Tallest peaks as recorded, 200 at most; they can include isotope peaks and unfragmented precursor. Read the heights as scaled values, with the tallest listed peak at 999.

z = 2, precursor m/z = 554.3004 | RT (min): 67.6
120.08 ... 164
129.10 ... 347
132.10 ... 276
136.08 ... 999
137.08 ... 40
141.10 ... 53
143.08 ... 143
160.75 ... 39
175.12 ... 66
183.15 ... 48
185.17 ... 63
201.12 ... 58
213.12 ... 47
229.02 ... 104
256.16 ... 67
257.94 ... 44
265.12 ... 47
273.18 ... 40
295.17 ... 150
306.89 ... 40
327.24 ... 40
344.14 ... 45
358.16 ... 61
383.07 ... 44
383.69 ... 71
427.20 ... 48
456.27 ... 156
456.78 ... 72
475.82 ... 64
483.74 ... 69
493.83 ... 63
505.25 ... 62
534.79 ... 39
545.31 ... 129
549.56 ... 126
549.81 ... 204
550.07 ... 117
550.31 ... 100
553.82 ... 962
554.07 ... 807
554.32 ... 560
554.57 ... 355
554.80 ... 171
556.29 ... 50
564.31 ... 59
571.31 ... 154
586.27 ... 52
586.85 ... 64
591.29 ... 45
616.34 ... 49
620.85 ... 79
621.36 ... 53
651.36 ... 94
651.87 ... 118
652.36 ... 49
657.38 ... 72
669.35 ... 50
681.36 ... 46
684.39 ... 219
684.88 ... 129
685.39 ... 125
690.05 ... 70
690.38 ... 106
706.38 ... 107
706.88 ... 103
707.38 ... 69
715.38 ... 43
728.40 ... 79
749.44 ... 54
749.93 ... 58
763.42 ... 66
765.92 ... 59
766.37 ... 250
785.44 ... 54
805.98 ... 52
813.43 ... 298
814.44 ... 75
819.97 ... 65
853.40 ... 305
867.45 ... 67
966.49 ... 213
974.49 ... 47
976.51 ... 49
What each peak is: [(132.10, "y1 +L"), (295.17, "y2 +Y"), (327.24, "b3 +KVV"), (456.27, "b4 +E"), (571.31, "b5 +D"), (684.39, "b6 +I"), (813.43, "b7 +E"), (976.51, "b8 +Y"), (785.44, "a7"), (344.14, "internal-VED"), (358.16, "internal-EDI"), (136.08, "imm. Y"), (137.08, "imm. Y M+1"), (685.39, "b6 M+1"), (814.44, "b7 M+1")]
Leading candidate: KVVEDIEYL
Match probability: 99%
Mods: none
Formula: C51H82N10O17
Monoisotopic mass: 1106.5859 Da
Share of listed intensity explained: 25%
Backbone bonds with an ion: 6 of 8
Protein: NADH dehydrogenase [ubiquinone] 1 alpha subcomplex subunit 10, mitochondrial (NDUFA10, O95299)
Position in protein: 268-276

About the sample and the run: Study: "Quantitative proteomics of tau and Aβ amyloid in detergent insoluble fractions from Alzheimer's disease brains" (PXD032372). The sample was sourced from Homo sapiens. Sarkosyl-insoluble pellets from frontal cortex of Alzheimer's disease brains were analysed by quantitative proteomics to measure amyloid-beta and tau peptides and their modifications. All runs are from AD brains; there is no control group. Recorded for this sample: material: frontal cortex; clinical group: Alzheimer's disease. The protein sample was treated with Lys-N for digestion. Mass spectrometer: Orbitrap Eclipse. Fragmentation method: HCD.